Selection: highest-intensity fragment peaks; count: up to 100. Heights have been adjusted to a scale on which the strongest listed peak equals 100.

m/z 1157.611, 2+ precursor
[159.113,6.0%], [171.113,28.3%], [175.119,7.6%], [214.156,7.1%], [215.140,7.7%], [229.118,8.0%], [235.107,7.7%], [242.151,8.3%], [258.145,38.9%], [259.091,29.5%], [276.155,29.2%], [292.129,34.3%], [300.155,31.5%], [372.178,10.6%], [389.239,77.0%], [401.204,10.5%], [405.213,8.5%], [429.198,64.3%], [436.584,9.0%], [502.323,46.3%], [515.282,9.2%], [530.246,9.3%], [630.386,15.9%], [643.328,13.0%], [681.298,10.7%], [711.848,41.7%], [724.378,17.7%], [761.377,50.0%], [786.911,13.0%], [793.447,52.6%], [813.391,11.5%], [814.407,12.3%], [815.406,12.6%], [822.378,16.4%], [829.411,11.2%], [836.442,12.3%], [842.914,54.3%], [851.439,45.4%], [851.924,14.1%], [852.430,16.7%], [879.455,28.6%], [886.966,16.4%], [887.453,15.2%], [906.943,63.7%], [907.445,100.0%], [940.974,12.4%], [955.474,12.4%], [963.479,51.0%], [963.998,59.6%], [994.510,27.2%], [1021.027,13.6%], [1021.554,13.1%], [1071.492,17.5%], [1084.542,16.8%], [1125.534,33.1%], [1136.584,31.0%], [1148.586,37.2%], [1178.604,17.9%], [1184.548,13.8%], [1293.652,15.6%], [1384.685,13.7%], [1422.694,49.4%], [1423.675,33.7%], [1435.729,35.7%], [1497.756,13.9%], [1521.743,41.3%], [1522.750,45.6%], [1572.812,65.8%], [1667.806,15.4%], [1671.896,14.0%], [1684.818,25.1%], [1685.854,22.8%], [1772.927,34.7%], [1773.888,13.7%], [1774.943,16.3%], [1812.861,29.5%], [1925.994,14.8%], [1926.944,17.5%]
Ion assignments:
y2	276.16
y3	389.24
y4	502.32
y5	630.39
y6	793.45
y8	1021.55
y9	1136.58
y11	1435.73
y12	1572.81
y12^2+	786.91
y13	1671.90
y13^2+	836.44
y14	1772.93
y14^2+	886.97
b2	171.11
b3	300.16
b4	429.20
b6	643.33
b8	879.46
b10	1178.60
b11	1293.65
b12	1422.69
b12^2+	711.85
b13	1521.74
b13^2+	761.38
b14	1684.82
b14^2+	842.91
b15	1812.86
b15^2+	906.94
b16	1925.99
b16^2+	963.48
b18^2+	1084.54
y2-H2O	258.15
b7-H2O	724.38
b14-NH3	1667.81
a4	401.20
precursor-H2O^2+	1148.59
internal-QI-CO	214.16
internal-IT	215.14
internal-EV	229.12
internal-QI	242.15
internal-EE	259.09
internal-YQ	292.13
internal-LEE	372.18
internal-YQI	405.21
b15^2+ 13C	907.45
b13 13C	1522.75
Best match: GLEEITVHNK(+57.02)DEVYQILEK
Confidence in the match: 40%
Alternatives: none of these 60%
Neutral mass: 2313.207 Da

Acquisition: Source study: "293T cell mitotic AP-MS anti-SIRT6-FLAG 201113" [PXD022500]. Organism of origin: Homo sapiens. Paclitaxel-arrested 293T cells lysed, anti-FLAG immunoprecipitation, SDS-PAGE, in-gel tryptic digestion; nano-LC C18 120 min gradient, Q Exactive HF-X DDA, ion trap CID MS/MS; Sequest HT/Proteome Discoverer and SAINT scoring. Recorded for this sample: strain: HEK293T; material: cells; treatment: paclitaxel (mitotic arrest); time: mitosis; medium: DMEM with 10% fetal bovine serum; extract: anti-FLAG immunoprecipitation, in-gel digest. Protein cleavage by trypsin. Peptides were fragmented with HCD.